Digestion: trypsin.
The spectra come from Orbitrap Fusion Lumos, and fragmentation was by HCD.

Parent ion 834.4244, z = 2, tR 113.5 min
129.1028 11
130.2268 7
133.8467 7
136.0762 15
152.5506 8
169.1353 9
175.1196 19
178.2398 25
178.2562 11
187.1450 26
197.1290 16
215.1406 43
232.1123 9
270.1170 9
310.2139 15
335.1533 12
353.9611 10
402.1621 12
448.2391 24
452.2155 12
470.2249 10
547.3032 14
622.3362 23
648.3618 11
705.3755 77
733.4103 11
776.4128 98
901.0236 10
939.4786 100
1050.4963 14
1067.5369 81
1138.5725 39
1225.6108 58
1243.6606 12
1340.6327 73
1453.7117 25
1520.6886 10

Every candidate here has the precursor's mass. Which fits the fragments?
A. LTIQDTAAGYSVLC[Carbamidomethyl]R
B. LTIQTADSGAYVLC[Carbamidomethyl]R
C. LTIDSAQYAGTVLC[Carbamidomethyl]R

Final answer: C, LTIDSAQYAGTVLC[Carbamidomethyl]R.

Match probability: 0.99
Peaks accounted for: 136.0762: imm. Y | 175.1196: y1 | 187.1450: a2 | 197.1290: b2-18 | 215.1406: b2 | 310.2139: b3-18 | 335.1533: y2 | 402.1621: int(DSAQ) | 448.2391: y3 | 547.3032: y4 | 648.3618: y5 | 705.3755: y6 | 776.4128: y7 | 939.4786: y8 | 1050.4963: y9-17 | 1067.5369: y9 | 1138.5725: y10 | 1225.6108: y11 | 1340.6327: y12 | 1453.7117: y13